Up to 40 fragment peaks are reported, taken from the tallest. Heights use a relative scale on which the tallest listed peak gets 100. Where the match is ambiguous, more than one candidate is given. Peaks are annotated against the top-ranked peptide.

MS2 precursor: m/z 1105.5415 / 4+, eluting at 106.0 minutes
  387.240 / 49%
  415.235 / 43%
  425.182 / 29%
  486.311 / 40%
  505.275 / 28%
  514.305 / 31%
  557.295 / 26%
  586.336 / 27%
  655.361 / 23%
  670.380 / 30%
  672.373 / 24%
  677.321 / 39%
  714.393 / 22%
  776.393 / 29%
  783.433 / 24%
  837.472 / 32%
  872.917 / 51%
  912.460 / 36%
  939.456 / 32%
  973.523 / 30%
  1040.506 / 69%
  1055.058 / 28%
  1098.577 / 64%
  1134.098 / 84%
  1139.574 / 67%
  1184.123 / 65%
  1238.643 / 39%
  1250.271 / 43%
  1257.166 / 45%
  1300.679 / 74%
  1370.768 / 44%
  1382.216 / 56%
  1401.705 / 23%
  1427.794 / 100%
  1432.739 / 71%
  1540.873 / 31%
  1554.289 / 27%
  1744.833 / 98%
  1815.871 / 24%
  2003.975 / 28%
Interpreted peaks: 505.275 = y4; 677.321 = y6; 776.393 = y7; 939.456 = y8; 1040.506 = y9; 1139.574 = y10; 1238.643 = y11; 1401.705 = y12; 1744.833 = y15; 872.917 = y15^2; 1815.871 = y16; 415.235 = b4; 514.305 = b5; 672.373 = b7; 387.240 = a4; 486.311 = a5
Putative peptide: GPFLVSAPLSTIINWEREFEMWAPDMYVVTYVGDKDSR
Assignment confidence: 90%
Modifications: none | Elemental formula: C203H300N48O59S2 | Theoretical neutral mass: 4418.1392 Da | Precursor mass error: -0.5 ppm | Cleavages seen: 13 of 37 | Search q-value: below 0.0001 | Source protein: Chromodomain-helicase-DNA-binding protein 4 (Chd4, Q6PDQ2) | Protein's organism: Mus musculus

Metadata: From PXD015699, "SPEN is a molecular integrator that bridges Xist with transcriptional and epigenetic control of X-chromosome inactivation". Derived from Mus musculus. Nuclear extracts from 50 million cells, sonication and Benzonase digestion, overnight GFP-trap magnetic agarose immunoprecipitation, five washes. Sample conditions: material: nuclear extract; extract: GFP-trap immunoprecipitate. enzyme=trypsin. How were the spectra acquired? On Q Exactive HF-X, using HCD.